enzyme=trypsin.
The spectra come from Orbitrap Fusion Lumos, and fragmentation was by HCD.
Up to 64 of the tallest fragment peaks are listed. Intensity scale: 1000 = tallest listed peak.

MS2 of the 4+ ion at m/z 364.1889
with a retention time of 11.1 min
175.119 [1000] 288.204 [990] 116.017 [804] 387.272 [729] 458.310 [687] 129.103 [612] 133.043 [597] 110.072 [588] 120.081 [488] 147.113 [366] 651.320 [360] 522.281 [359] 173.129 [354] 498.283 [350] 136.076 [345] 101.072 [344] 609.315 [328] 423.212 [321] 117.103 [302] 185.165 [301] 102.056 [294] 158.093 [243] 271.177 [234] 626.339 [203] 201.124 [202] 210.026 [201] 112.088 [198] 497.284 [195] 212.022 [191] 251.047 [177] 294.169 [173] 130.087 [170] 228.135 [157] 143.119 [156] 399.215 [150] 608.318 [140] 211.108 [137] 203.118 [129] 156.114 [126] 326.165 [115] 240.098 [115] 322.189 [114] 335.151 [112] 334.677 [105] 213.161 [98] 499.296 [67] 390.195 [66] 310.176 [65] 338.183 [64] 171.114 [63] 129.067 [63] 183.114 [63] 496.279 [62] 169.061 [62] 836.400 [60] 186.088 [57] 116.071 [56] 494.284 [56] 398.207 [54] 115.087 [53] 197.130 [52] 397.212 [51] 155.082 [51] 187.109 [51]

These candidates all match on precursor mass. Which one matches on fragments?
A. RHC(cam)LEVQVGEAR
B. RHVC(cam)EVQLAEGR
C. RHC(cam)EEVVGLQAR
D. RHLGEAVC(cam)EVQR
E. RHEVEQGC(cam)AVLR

E fits best. Matched b and y ions by option: 3 for A, 2 for B, 2 for C, 2 for D and 12 for E.

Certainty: very strong
Fragment assignments:
y1	175.12
y2	288.20
y3	387.27
y4	458.31
y6²⁺	338.18
b2	294.17
b3	423.21
b4	522.28
b5	651.32
b5²⁺	326.17
b6²⁺	390.20
b7	836.40
y1-NH3	158.09
y2-NH3	271.18
a4	494.28
imm Q	101.07
imm E	102.06
imm H	110.07
imm R-NH3	112.09
imm C(cam)	133.04